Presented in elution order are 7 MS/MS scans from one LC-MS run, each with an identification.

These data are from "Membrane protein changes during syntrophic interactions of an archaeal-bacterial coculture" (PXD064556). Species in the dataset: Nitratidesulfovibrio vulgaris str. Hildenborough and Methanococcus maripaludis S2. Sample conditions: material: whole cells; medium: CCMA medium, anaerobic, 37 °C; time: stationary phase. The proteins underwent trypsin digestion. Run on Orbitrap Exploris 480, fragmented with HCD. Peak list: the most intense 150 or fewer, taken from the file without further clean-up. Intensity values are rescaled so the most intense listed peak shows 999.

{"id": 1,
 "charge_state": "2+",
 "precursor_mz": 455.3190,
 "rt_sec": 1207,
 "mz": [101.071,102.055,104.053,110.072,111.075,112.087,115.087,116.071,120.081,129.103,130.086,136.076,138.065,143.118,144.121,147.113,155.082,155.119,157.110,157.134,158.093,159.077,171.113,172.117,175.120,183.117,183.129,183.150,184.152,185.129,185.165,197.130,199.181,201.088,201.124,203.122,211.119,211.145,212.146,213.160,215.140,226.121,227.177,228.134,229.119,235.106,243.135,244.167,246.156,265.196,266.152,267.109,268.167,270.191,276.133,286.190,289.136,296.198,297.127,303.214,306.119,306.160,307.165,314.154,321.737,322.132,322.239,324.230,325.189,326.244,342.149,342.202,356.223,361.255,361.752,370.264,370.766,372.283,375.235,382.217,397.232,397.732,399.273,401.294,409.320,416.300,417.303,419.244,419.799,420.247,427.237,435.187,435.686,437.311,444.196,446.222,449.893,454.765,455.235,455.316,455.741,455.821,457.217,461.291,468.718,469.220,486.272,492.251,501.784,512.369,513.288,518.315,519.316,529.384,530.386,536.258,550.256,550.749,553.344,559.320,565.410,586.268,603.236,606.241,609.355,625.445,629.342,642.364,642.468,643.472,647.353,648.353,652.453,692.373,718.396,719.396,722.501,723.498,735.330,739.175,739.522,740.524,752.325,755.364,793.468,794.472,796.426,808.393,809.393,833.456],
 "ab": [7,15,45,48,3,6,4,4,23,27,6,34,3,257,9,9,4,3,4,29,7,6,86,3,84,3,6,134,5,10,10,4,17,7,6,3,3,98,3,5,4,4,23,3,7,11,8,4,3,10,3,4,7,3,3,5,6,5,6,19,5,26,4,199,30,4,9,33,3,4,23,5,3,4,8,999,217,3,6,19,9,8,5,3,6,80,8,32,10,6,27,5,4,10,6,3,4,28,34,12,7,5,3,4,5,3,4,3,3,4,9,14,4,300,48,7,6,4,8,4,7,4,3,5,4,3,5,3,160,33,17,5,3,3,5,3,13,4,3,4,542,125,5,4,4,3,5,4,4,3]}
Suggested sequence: AVPLLLKR
Probability: 99%
Could also be: none close
Calculated mass: 908.6171 Da
Bonds covered: 7 of 7
Species: Nitratidesulfovibrio vulgaris
Measured neutral mass: 908.623 Da
Fragment ions: 112.087 imm(R-NH3), 143.118 a2, 144.121 a2 13C, 157.110 y1-H2O, 158.093 y1-NH3, 171.113 b2, 172.117 b2 13C, 175.120 y1, 183.150 int. PL-CO, 184.152 int. PL-CO 13C, 197.130 int. VP, 199.181 int. LL-CO, 211.145 int. PL, 212.146 int. PL 13C, 227.177 int. LL, 265.196 y4++, 268.167 b3, 286.190 y2-NH3, 303.214 y2, 321.737 y5++, 322.239 y5++ 13C, 324.230 int. PLL, 361.752 y6-NH3++, 370.264 y6++, 370.766 y6++ 13C, 399.273 y3-NH3, 416.300 y3, 417.303 y3 13C, 419.799 y7++, 437.311 int. PLLL, 455.316 prec++, 455.821 prec++ 13C, 529.384 y4, 530.386 y4 13C, 565.410 int. PLLLK, 625.445 y5-NH3, 642.468 y5, 643.472 y5 13C, 722.501 y6-NH3, 723.498 y6-NH3 13C, 739.522 y6, 740.524 y6 13C
Probably mixed in: AIEGYHHQYAEVIMR/4 at m/z 454.98, with 185.129 b2, 306.160 y2, 419.244 y3, 518.315 y4, 647.353 y5, 718.396 y6

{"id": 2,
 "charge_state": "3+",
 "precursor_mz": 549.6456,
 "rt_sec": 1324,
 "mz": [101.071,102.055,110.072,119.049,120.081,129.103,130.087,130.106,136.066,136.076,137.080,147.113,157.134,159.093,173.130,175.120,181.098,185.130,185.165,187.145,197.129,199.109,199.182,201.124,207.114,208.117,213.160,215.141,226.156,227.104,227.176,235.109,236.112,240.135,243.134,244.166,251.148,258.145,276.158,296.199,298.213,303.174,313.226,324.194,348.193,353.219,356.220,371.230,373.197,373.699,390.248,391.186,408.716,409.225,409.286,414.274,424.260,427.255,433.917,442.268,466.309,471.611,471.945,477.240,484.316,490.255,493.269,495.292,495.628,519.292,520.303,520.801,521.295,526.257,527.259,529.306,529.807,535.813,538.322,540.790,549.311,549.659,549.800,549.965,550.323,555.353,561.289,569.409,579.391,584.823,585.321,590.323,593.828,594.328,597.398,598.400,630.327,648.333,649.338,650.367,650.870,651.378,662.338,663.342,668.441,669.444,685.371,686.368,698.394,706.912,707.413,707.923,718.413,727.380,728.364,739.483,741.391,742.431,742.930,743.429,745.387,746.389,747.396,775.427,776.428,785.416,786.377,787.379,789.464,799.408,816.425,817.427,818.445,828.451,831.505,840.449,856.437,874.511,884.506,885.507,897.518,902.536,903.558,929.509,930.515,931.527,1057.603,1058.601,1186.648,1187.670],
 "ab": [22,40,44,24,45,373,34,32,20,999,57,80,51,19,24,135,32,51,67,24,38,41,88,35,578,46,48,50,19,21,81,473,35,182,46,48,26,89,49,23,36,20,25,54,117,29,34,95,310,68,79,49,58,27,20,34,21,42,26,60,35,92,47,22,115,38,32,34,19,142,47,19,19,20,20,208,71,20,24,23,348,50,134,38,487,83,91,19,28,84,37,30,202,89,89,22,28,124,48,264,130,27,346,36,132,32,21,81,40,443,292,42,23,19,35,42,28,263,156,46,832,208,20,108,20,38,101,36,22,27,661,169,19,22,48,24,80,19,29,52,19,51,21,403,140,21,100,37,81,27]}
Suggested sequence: YALLEKIAPEESKR
Probability: 99%
Could also be: none close
Calculated mass: 1645.9039 Da
Bonds covered: 12 of 13
Species: Nitratidesulfovibrio vulgaris
Measured neutral mass: 1645.915 Da
Fragment ions: 102.055 imm(E), 136.076 imm(Y), 137.080 imm(Y) 13C, 157.134 int. AL-CO, 175.120 y1, 185.130 int. AL, 199.109 int. PE-CO, 199.182 int. LL-CO, 207.114 a2, 208.117 a2 13C, 215.141 int. LE-CO, 227.104 int. PE, 227.176 int. LL, 235.109 b2, 236.112 b2 13C, 240.135 int. EK-H2O, 243.134 int. LE, 258.145 int. EK, 298.213 int. ALL, 313.226 int. KIA, 348.193 b3, 353.219 int. LEK-H2O, 356.220 int. LLE, 371.230 int. LEK, 373.197 y6++, 373.699 y6++ 13C, 390.248 y3, 408.716 y7++, 427.255 int. ALLE, 433.917 y11+++, 442.268 int. EKIA, 471.611 y12+++, 471.945 y12+++ 13C, 484.316 int. LLEK, 495.292 y13+++, 495.628 y13+++ 13C, 519.292 y4, 520.303 y9-H2O++, 520.801 y9-H2O++ 13C, 529.306 y9++, 529.807 y9++ 13C, 584.823 y10-H2O++, 585.321 y10-H2O++ 13C, 590.323 b5, 593.828 y10++, 594.328 y10++ 13C, 630.327 y5-H2O, 648.333 y5, 649.338 y5 13C, 650.367 y11++, 650.870 y11++ 13C, 651.378 y11++ 13C2, 698.394 y12-NH3++, 706.912 y12++, 707.413 y12++ 13C, 718.413 b6, 727.380 y6-H2O, 728.364 y6-NH3, 742.431 y13++, 742.930 y13++ 13C, 743.429 y13++ 13C2, 745.387 y6, 746.389 y6 13C, 747.396 y6 13C2, 816.425 y7, 817.427 y7 13C, 831.505 b7, 885.507 b8-NH3, 902.536 b8, 929.509 y8, 930.515 y8 13C, 1057.603 y9, 1058.601 y9 13C, 1186.648 y10

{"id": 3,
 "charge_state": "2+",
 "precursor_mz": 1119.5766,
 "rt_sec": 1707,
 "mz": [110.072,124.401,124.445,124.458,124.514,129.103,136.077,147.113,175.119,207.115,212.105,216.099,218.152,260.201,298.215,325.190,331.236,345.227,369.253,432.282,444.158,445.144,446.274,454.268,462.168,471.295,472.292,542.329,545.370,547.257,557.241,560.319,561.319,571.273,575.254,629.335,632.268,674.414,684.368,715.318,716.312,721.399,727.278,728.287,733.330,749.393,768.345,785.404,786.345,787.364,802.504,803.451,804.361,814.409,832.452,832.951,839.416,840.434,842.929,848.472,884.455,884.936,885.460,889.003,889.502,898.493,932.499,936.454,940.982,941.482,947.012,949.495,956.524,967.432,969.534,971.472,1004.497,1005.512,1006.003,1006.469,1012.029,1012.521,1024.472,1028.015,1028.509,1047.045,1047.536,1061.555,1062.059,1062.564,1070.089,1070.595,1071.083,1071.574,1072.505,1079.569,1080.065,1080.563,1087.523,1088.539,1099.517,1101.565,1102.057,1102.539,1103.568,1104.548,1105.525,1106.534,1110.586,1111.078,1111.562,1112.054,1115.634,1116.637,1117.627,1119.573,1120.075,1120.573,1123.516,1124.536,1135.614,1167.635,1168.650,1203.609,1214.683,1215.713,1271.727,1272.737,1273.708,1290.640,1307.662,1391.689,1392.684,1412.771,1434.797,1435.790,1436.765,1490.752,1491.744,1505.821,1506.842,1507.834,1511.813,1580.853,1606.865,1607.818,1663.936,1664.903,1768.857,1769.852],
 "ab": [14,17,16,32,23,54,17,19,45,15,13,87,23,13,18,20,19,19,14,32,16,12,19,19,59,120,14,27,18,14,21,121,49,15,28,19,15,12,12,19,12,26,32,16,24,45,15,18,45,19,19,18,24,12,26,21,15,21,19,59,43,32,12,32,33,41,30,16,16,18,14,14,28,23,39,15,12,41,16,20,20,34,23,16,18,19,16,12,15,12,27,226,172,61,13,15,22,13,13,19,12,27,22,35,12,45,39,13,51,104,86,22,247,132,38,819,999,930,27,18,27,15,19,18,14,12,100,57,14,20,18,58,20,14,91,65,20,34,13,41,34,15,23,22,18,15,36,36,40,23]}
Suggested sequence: SQMDLGTAYGVPSEKEITLAK
Probability: 99%
Could also be: none close
Calculated mass: 2237.1249 Da
Bonds covered: 15 of 20
Species: Methanococcus maripaludis
Measured neutral mass: 2237.139 Da
Fragment ions: 129.103 y1-H2O, 136.077 imm(Y), 147.113 y1, 216.099 b2, 218.152 y2, 331.236 y3, 432.282 y4, 444.158 b4-H2O, 445.144 b4-NH3, 462.168 b4, 545.370 y5, 547.257 a5, 557.241 b5-H2O, 571.273 int. PSEKE, 575.254 b5, 632.268 b6, 674.414 y6, 715.318 b7-H2O, 733.330 b7, 786.345 b8-H2O, 802.504 y7, 804.361 b8, 832.452 y16++, 832.951 y16++ 13C, 889.003 y17++, 889.502 y17++ 13C, 967.432 b9, 1012.029 y19++, 1012.521 y19++ 13C, 1110.586 prec-H2O++, 1111.078 prec-NH3++, 1115.634 y10, 1116.637 y10 13C, 1119.573 prec++, 1120.075 prec++ 13C, 1120.573 prec++ 13C2, 1123.516 b11, 1271.727 y12, 1272.737 y12 13C, 1434.797 y13, 1435.790 y13 13C, 1505.821 y14, 1606.865 y15
Probably mixed in: ALLAADGHVTSVGDEGGFAPNLK/2 at m/z 1120.08, with 260.201 y2, 298.215 b3, 369.253 b4, 471.295 y4, 542.329 y5, 749.393 b8, 803.451 y8, 848.472 b9, 1135.614 b12, 1203.609 y12, 1290.640 y13, 1307.662 b14, 1391.689 y14, 1490.752 y15, 1768.857 b19

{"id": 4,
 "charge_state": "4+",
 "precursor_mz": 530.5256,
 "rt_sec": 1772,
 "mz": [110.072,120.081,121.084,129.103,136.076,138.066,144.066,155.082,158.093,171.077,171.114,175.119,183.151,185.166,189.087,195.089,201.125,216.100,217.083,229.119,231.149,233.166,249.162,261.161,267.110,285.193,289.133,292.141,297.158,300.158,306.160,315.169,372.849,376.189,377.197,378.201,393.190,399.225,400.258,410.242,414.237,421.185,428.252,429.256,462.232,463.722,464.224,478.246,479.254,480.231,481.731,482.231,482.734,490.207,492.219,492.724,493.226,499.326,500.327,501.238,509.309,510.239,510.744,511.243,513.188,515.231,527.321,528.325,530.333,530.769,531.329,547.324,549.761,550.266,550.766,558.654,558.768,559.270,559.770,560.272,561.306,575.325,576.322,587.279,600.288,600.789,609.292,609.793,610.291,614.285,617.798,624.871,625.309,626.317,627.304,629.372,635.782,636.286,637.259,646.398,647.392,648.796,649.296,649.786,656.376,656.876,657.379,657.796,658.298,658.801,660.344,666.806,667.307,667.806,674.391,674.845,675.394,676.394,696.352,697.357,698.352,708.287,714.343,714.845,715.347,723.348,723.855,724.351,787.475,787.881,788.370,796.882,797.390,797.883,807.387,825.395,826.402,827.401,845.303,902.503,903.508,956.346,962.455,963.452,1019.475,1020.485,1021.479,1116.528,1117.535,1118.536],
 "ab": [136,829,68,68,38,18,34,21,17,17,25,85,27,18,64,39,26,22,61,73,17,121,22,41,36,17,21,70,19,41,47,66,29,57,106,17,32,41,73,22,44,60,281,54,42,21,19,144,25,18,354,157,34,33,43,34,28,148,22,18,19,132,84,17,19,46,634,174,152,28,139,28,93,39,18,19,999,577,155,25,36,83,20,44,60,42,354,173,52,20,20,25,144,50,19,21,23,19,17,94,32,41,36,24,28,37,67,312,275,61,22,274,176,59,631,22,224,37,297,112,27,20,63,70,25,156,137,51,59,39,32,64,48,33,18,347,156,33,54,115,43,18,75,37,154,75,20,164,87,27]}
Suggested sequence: KGEIVFLDTPGHEAFTAMR
Probability: 99%
Could also be: none close
Calculated mass: 2118.0568 Da
Bonds covered: 16 of 18
Species: Nitratidesulfovibrio vulgaris
Measured neutral mass: 2118.073 Da
Fragment ions: 110.072 imm(H), 120.081 imm(F), 121.084 imm(F) 13C, 155.082 int. PG, 158.093 y1-NH3, 175.119 y1, 189.087 int. DT-CO, 195.089 int. GH, 201.125 int. LD-CO, 217.083 int. DT, 229.119 int. LD, 233.166 int. FL-CO, 261.161 int. FL, 267.110 int. HE, 289.133 y2-NH3, 292.141 int. PGH, 297.158 b3-H2O, 300.158 int. GEI, 306.160 y2, 315.169 b3, 372.849 y10+++, 376.189 int. FLD, 377.197 y3, 378.201 y3 13C, 393.190 int. TPGH, 399.225 int. GEIV, 400.258 a4, 410.242 b4-H2O, 421.185 int. PGHE, 428.252 b4, 429.256 b4 13C, 478.246 y4, 481.731 y8++, 482.231 y8++ 13C, 482.734 y8++ 13C2, 492.219 int. PGHEA, 493.226 int. PGHEA 13C, 499.326 a5, 500.327 a5 13C, 501.238 y9-H2O++, 509.309 b5-H2O, 510.239 y9++, 510.744 y9++ 13C, 511.243 y9++ 13C2, 527.321 b5, 528.325 b5 13C, 549.761 y10-H2O++, 550.266 y10-H2O++ 13C, 550.766 y10-H2O++ 13C2, 558.768 y10++, 559.270 y10++ 13C, 559.770 y10++ 13C2, 560.272 y10++ 13C3, 600.288 y11-H2O++, 600.789 y11-H2O++ 13C, 609.292 y11++, 609.793 y11++ 13C, 610.291 y11++ 13C2, 625.309 y5, 626.317 y5 13C, 646.398 a6, 656.376 b6-H2O, 657.796 y12-H2O++, 658.298 y12-H2O++ 13C, 658.801 y12-H2O++ 13C2, 666.806 y12++, 667.307 y12++ 13C, 667.806 y12++ 13C2, 674.391 b6, 675.394 b6 13C, 676.394 b6 13C2, 696.352 y6, 697.357 y6 13C, 714.343 y13-H2O++, 714.845 y13-H2O++ 13C, 715.347 y13-H2O++ 13C2, 723.348 y13++, 723.855 y13++ 13C, 724.351 y13++ 13C2, 787.475 b7, 787.881 y14-H2O++, 788.370 y14-NH3++, 796.882 y14++, 797.390 y14++ 13C, 807.387 y7-H2O, 825.395 y7, 826.402 y7 13C, 827.401 y7 13C2, 902.503 b8, 903.508 b8 13C, 962.455 y8, 963.452 y8 13C, 1019.475 y9, 1020.485 y9 13C, 1021.479 y9 13C2, 1116.528 y10, 1117.535 y10 13C, 1118.536 y10 13C2

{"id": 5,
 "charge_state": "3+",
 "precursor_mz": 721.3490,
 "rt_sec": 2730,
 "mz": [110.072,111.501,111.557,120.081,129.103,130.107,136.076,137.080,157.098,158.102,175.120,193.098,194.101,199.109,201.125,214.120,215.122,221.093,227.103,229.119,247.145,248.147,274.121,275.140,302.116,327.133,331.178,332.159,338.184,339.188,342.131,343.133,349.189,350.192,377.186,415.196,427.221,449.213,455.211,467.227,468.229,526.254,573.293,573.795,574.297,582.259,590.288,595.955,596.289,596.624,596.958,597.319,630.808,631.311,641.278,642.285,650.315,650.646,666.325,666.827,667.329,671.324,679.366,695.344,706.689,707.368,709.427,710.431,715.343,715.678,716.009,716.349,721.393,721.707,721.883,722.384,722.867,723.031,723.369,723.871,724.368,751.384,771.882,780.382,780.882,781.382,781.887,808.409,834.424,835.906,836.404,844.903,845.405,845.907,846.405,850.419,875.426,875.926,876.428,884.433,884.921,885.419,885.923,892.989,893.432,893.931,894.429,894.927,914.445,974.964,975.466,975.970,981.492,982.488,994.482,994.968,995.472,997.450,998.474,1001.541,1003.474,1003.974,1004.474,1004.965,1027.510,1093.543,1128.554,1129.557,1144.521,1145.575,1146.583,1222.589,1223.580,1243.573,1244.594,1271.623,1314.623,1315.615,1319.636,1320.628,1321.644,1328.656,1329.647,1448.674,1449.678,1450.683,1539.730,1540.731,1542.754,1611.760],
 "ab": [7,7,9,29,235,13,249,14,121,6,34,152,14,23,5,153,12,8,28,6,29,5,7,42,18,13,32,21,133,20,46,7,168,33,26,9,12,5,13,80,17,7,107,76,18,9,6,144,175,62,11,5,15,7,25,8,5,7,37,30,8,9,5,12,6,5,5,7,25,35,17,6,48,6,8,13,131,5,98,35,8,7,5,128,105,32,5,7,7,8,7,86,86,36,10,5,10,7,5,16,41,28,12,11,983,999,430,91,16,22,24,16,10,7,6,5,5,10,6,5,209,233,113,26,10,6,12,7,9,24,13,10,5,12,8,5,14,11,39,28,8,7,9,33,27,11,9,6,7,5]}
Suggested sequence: GVGYPEDIADFFRLDEYR
Probability: 99%
Could also be: none close
Calculated mass: 2161.0116 Da
Bonds covered: 13 of 17
Species: Nitratidesulfovibrio vulgaris
Measured neutral mass: 2161.025 Da
Fragment ions: 120.081 imm(F), 129.103 a2, 130.107 a2 13C, 136.076 imm(Y), 137.080 imm(Y) 13C, 157.098 b2, 158.102 b2 13C, 175.120 y1, 193.098 int. GY-CO, 194.101 int. GY-CO 13C, 199.109 int. PE-CO, 201.125 int. DI-CO, 214.120 b3, 215.122 b3 13C, 221.093 int. GY, 227.103 int. PE, 229.119 int. DI, 338.184 y2, 339.188 y2 13C, 342.131 int. PED, 343.133 int. PED 13C, 349.189 a4, 350.192 a4 13C, 377.186 b4, 449.213 y3-H2O, 467.227 y3, 468.229 y3 13C, 526.254 int. PEDIA, 573.293 y8++, 573.795 y8++ 13C, 574.297 y8++ 13C2, 582.259 y4, 630.808 y9++, 631.311 y9++ 13C, 641.278 int. PEDIAD, 642.285 int. PEDIAD 13C, 666.325 y10++, 666.827 y10++ 13C, 667.329 y10++ 13C2, 695.344 y5, 715.343 prec-H2O+++, 715.678 prec-H2O+++ 13C, 716.009 prec-H2O+++ 13C2, 716.349 prec-H2O+++ 13C3, 780.382 y12++, 780.882 y12++ 13C, 781.382 y12++ 13C2, 781.887 y12++ 13C3, 835.906 y13-H2O++, 836.404 y13-H2O++ 13C, 844.903 y13++, 845.405 y13++ 13C, 845.907 y13++ 13C2, 846.405 y13++ 13C3, 884.921 y14-NH3++, 885.419 y14-NH3++ 13C, 885.923 y14-NH3++ 13C2, 893.432 y14++, 893.931 y14++ 13C, 894.429 y14++ 13C2, 894.927 y14++ 13C3, 974.964 y15++, 975.466 y15++ 13C, 975.970 y15++ 13C2, 981.492 y7-NH3, 982.488 y7-NH3 13C, 994.968 y16-NH3++, 995.472 y16-NH3++ 13C, 1003.474 y16++, 1003.974 y16++ 13C, 1004.474 y16++ 13C2, 1128.554 y8-NH3, 1129.557 y8-NH3 13C, 1145.575 y8, 1146.583 y8 13C, 1243.573 y9-NH3, 1314.623 y10-NH3

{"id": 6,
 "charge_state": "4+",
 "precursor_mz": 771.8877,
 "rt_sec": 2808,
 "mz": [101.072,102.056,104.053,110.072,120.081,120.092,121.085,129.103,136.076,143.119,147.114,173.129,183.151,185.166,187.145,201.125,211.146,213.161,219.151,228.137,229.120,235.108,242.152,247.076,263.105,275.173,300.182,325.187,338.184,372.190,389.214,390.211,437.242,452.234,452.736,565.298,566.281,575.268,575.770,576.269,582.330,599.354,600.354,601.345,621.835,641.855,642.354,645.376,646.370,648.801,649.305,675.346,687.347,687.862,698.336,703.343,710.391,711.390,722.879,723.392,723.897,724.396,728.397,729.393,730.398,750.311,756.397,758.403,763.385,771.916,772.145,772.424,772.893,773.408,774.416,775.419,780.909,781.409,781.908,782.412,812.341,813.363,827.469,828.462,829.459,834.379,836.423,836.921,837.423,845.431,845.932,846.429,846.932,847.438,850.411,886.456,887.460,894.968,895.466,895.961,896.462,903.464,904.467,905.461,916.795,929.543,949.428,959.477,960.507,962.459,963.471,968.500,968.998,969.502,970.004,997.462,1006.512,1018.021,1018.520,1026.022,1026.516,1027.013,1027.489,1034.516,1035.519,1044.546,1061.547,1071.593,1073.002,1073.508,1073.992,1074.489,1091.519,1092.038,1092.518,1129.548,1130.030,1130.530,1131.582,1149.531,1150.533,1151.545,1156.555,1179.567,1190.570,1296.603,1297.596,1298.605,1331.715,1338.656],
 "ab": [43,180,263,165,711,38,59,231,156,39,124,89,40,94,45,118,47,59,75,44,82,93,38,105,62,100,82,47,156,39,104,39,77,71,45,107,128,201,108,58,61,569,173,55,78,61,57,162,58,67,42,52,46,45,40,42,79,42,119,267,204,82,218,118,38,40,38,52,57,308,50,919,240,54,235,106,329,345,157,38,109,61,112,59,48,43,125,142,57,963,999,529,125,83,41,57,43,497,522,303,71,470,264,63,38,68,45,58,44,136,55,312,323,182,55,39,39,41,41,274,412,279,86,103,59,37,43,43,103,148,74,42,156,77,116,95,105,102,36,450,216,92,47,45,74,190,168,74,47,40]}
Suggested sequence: TVHPPLEEMDFVEDYARDLVEPLNGAK
Probability: 99%
Could also be: none close
Calculated mass: 3083.4910 Da
Bonds covered: 19 of 26
Species: Methanococcus maripaludis
Measured neutral mass: 3083.522 Da
Fragment ions: 102.056 imm(E), 104.053 imm(M), 110.072 imm(H), 120.081 imm(F), 121.085 imm(F) 13C, 129.103 y1-H2O, 136.076 imm(Y), 147.114 y1, 173.129 a2, 183.151 int. PL-CO, 185.166 int. LV-CO, 201.125 b2, 211.146 int. PL, 213.161 int. LV, 228.137 int. LN, 229.120 int. VE, 235.108 int. YA, 247.076 int. MD, 263.105 int. DF, 275.173 y3, 300.182 y6++, 325.187 int. PLN, 338.184 b3, 372.190 y4-NH3, 389.214 y4, 437.242 int. PPLE, 452.234 b8++, 452.736 b8++ 13C, 566.281 int. PPLEE, 575.268 b10++, 575.770 b10++ 13C, 576.269 b10++ 13C2, 582.330 y6-NH3, 599.354 y6, 600.354 y6 13C, 641.855 y12++, 642.354 y12++ 13C, 645.376 b6, 648.801 b11++, 649.305 b11++ 13C, 698.336 b12++, 710.391 y7-H2O, 711.390 y7-H2O 13C, 723.392 y13++, 723.897 y13++ 13C, 724.396 y13++ 13C2, 728.397 y7, 774.416 b7, 775.419 b7 13C, 780.909 y14++, 781.409 y14++ 13C, 781.908 y14++ 13C2, 782.412 y14++ 13C3, 827.469 y8, 836.423 y15-H2O++, 836.921 y15-NH3++, 837.423 y15-NH3++ 13C, 845.431 y15++, 845.932 y15++ 13C, 846.429 y15++ 13C2, 846.932 y15++ 13C3, 886.456 y16-NH3++, 894.968 y16++, 895.466 y16++ 13C, 895.961 y16++ 13C2, 896.462 y16++ 13C3, 903.464 b8, 904.467 b8 13C, 968.500 y17++, 968.998 y17++ 13C, 969.502 y17++ 13C2, 970.004 y17++ 13C3, 1006.512 a9, 1026.022 y18++, 1026.516 y18++ 13C, 1027.013 y18++ 13C2, 1034.516 b9, 1035.519 b9 13C, 1073.002 b18++, 1073.508 b18++ 13C, 1149.531 b10, 1150.533 b10 13C, 1151.545 b10 13C2, 1296.603 b11, 1297.596 b11 13C, 1298.605 b11 13C2

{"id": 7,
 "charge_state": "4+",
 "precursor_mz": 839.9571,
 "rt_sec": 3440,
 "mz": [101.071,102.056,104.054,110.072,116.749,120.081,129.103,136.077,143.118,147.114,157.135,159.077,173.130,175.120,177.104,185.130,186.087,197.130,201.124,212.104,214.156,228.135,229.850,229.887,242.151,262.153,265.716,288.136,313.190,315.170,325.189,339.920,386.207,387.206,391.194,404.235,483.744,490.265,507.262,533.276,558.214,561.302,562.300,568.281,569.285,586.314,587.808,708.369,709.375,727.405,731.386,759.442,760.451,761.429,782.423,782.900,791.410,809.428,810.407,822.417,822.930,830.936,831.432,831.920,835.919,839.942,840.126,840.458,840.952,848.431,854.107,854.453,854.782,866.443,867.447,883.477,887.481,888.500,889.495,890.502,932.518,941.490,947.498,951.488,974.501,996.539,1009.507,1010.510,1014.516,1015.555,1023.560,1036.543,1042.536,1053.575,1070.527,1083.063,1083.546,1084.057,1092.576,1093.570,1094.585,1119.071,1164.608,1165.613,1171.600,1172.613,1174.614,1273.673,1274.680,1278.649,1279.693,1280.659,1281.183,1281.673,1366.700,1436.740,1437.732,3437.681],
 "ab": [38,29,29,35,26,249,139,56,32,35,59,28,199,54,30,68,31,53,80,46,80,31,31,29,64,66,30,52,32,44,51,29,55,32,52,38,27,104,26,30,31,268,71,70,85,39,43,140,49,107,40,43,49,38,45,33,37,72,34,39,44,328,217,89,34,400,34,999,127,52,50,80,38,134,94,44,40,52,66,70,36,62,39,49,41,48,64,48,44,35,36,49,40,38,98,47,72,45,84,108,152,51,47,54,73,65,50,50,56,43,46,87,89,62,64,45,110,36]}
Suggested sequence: SLNAFLDAVKDVLASEGKLTLTGFGTFAVESR
Probability: 90%
Could also be: none close
Calculated mass: 3355.7664 Da
Bonds covered: 17 of 31
Species: Nitratidesulfovibrio vulgaris
Measured neutral mass: 3355.799 Da
Fragment ions: 102.056 imm(E), 120.081 imm(F), 173.130 a2, 175.120 y1, 201.124 b2, 262.153 y2, 315.170 b3, 386.207 b4, 391.194 y3, 490.265 y4, 507.262 y9++, 533.276 b5, 561.302 y5, 562.300 y5 13C, 587.808 b11++, 708.369 y6, 709.375 y6 13C, 791.410 y7-H2O, 809.428 y7, 848.431 y8-H2O, 866.443 y8, 867.447 y8 13C, 941.490 y18-H2O++, 1042.536 y20++, 1070.527 y10, 1083.063 y21-H2O++, 1171.600 y11, 1172.613 y11 13C, 1174.614 b11, 1273.673 b12, 1274.680 b25++